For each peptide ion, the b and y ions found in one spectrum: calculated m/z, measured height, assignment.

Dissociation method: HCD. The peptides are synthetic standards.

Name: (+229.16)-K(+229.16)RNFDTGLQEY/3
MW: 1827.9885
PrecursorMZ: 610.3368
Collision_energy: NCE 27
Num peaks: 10
182.081 51 y1
311.124 7 y2
439.182 4 y3
502.824 1 b4 2+
560.337 33 b5 2+
639.372 20 b7 2+
695.914 73 b8 2+
710.336 1 y6
759.943 100 b9 2+
824.465 57 b10 2+

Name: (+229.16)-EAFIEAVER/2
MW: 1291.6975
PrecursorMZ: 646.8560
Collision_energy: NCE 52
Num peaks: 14
175.119 100 y1
304.162 7 y2
359.213 68 b1
403.230 4 y3
430.250 80 b2
474.267 19 y4
577.318 93 b3
603.310 3 y5
690.402 25 b4
716.394 1 y6
819.445 19 b5
863.462 1 y7
890.482 2 b6
934.499 2 y8

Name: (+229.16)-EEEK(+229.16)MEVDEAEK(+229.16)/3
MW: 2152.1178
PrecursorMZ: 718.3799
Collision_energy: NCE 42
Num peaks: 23
359.213 33 b1
376.276 100 y1
460.250 10 y6 2+
487.782 17 b4 2+
488.255 18 b2
505.318 24 y2
553.302 13 b5 2+
576.355 31 y3
617.298 24 b3
617.823 34 b6 2+
667.357 7 b7 2+
705.398 37 y4
724.871 51 b8 2+
768.921 9 y9 2+
789.392 20 b9 2+
820.425 26 y5
824.911 8 b10 2+
833.442 6 y10 2+
889.432 9 b11 2+
919.493 16 y6
1048.536 10 y7
1179.576 11 y8
1448.734 4 b8

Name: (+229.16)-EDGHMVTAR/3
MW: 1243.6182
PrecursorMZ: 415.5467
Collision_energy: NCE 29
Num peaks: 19
175.119 13 y1
246.156 4 y2
289.160 3 y5 2+
334.664 100 b4 2+
347.204 43 y3
357.689 10 y6 2+
359.213 3 b1
386.200 17 y7 2+
400.184 21 b5 2+
443.714 2 y8 2+
446.272 84 y4
449.718 5 b6 2+
474.240 29 b2
500.242 2 b7 2+
531.261 63 b3
535.761 1 b8 2+
577.313 78 y5
668.320 33 b4
799.361 2 b5

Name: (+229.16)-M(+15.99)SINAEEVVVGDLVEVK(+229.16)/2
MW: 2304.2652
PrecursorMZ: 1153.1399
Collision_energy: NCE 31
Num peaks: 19
376.276 95 y1
475.344 55 y2
577.322 23 b3
604.387 67 y3
703.455 17 y4
762.402 15 b5
816.539 82 y5
988.588 89 y7
1020.487 43 b7
1087.656 100 y8
1119.555 43 b8
1186.724 65 y9
1218.624 52 b9
1285.793 28 y10
1317.692 52 b10
1414.835 14 y11
1489.741 18 b12
1543.878 22 y12
1728.958 46 y14

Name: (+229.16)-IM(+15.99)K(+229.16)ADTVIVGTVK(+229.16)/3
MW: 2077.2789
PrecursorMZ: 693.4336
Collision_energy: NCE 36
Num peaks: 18
343.254 18 b1
376.276 64 y1
424.277 2 b3 2+
459.796 2 b4 2+
475.344 27 y2
517.309 70 b5 2+
567.833 36 b6 2+
576.392 25 y3
617.367 59 b7 2+
633.413 100 y4
673.910 41 b8 2+
723.444 14 b9 2+
732.482 59 y5
751.954 5 b10 2+
795.006 2 y11 2+
845.566 25 y6
944.634 7 y7
1045.682 16 y8

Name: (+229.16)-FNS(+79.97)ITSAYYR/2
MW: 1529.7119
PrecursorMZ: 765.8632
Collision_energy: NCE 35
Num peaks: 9
175.119 100 y1
338.182 13 y2
377.239 39 b1
491.282 32 b2
501.246 8 y3
572.283 16 y4
659.315 18 y5
760.362 24 y6
873.446 25 y7

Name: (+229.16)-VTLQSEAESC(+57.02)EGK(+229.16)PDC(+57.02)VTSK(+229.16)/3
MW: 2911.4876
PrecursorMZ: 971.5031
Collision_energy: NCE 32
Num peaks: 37
329.239 21 b1
376.276 15 y1
430.286 12 b2
463.308 7 y2
518.271 3 y7 2+
543.370 12 b3
564.355 10 y3
663.424 3 y4
696.900 6 y8 2+
725.410 23 y9 2+
758.461 4 b5
789.932 3 y10 2+
823.455 29 y5
869.947 4 y11 2+
887.504 10 b6
913.463 18 y12 2+
939.488 100 b13 2+
958.541 5 b7
977.984 6 y13 2+
1013.503 16 y14 2+
1035.534 52 y7
1045.527 37 b15 2+
1078.024 7 y15 2+
1087.583 11 b8
1121.540 16 y16 2+
1125.543 5 b16 2+
1174.615 4 b9
1175.077 5 b17 2+
1185.569 13 y17 2+
1225.601 4 b18 2+
1242.112 8 y18 2+
1269.117 3 b19 2+
1292.635 29 y19 2+
1334.646 4 b10
1449.814 3 y9
1463.689 7 b11
1877.968 2 b13

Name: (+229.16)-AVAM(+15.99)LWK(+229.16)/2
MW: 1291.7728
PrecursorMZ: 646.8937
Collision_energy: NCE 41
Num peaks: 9
301.207 100 b1
376.276 60 y1
400.276 64 b2
471.313 65 b3
562.355 52 y2
618.348 11 b4
675.439 27 y3
731.432 4 b5
917.512 2 b6

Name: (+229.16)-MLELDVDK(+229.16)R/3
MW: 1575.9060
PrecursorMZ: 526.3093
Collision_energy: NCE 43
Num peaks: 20
175.119 33 y1
266.692 100 y2 2+
324.206 2 y3 2+
361.211 18 b1
373.740 21 y4 2+
431.253 1 y5 2+
474.295 12 b2
487.795 4 y6 2+
532.377 6 y2
552.317 2 y7 2+
603.337 21 b3
608.859 3 y8 2+
647.404 2 y3
701.904 2 b8 2+
716.421 4 b4
746.472 1 y4
831.448 15 b5
861.499 1 y5
974.583 1 y6
1045.544 4 b7

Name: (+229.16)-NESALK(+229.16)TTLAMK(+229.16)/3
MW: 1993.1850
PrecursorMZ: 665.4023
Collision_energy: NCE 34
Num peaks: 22
344.213 45 b1
376.276 100 y1
473.256 61 b2
507.316 65 y2
551.337 76 b6 2+
560.288 31 b3
578.353 94 y3
601.861 43 b7 2+
625.899 29 y7 2+
631.325 35 b4
652.385 76 b8 2+
682.441 16 y8 2+
691.437 47 y4
708.927 59 b9 2+
717.960 16 y9 2+
744.445 71 b10 2+
761.476 41 y10 2+
792.485 39 y5
809.966 16 b11 2+
825.997 16 y11 2+
893.533 37 y6
1101.667 6 b6

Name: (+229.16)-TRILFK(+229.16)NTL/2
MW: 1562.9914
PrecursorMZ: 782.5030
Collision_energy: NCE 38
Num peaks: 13
331.218 11 b1
487.319 47 b2
600.403 13 b3
609.410 46 b6 2+
617.398 15 y8 2+
666.432 100 b7 2+
704.450 69 y4
716.956 44 b8 2+
851.519 36 y5
860.556 19 b5
964.603 26 y6
1077.687 36 y7
1233.788 8 y8

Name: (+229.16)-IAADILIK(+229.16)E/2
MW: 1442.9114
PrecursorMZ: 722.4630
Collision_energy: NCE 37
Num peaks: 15
343.254 49 b1
414.291 46 b2
485.328 19 b3
505.318 48 y2
600.355 100 b4
618.402 36 y3
648.936 32 b8 2+
713.440 63 b5
731.486 32 y4
826.524 70 b6
844.570 49 y5
939.608 36 b7
959.597 20 y6
1030.635 26 y7
1101.672 63 y8

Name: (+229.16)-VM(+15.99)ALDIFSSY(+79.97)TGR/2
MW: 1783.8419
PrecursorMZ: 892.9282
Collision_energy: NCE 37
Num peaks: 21
175.119 38 y1
232.140 25 y2
329.239 100 b1
333.188 14 y3
476.274 17 b2
547.311 12 b3
576.218 8 y4
660.395 7 b4
663.250 17 y5
750.282 27 y6
775.422 31 b5
888.506 16 b6
897.350 26 y7
1010.434 68 y8
1035.575 6 b7
1122.607 3 b8
1125.461 22 y9
1238.545 15 y10
1309.582 19 y11
1456.618 3 y12
1610.737 3 b12